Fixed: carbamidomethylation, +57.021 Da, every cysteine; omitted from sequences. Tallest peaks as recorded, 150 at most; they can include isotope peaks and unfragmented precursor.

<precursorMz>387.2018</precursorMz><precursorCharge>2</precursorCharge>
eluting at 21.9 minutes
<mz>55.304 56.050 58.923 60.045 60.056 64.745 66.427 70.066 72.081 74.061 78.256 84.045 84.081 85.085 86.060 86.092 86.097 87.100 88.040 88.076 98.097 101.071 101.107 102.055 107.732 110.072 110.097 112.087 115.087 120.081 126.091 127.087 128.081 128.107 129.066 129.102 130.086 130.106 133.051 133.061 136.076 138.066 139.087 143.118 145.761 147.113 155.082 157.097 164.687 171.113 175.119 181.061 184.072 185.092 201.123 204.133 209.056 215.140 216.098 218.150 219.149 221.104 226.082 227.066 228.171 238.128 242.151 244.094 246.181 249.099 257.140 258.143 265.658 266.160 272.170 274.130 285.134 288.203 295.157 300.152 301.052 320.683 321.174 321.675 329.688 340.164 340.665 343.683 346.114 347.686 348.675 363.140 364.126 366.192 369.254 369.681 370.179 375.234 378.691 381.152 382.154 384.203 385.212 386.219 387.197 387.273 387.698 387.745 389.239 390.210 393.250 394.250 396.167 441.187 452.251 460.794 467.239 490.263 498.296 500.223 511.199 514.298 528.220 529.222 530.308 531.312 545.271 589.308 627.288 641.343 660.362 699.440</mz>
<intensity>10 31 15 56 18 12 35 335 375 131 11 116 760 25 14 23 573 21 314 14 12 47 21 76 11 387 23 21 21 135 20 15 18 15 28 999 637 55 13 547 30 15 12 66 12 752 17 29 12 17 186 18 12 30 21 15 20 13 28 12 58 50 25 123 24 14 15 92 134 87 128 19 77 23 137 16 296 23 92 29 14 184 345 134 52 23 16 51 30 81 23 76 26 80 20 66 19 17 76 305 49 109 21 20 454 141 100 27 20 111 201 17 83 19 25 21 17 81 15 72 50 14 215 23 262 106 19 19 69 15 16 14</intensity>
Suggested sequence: SPHFSAK
Confidence: 75%
Close rivals: something unlisted, 25%
Neutral mass: 772.389 Da
Peak identities:
* 60.05 = a1
* 70.07 = imm(P)
* 84.08 = imm(K-NH3)
* 85.09 = imm(K-NH3) isotope
* 101.11 = imm(K)
* 110.07 = imm(H)
* 120.08 = imm(F)
* 129.10 = y1-H2O
* 130.09 = y1-NH3
* 130.11 = y1-H2O isotope
* 147.11 = y1
* 157.10 = a2
* 185.09 = b2
* 201.12 = y2-NH3
* 218.15 = y2
* 295.16 = y5++
* 343.68 = y6++
* 378.69 = prec-NH3++
* 452.25 = y4
* 589.31 = y5
* 627.29 = b6

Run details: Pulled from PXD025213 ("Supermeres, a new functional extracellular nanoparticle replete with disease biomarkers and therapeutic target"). Species: Homo sapiens. Enzymatic digestion was performed using trypsin. Acquired on Q Exactive Plus with HCD.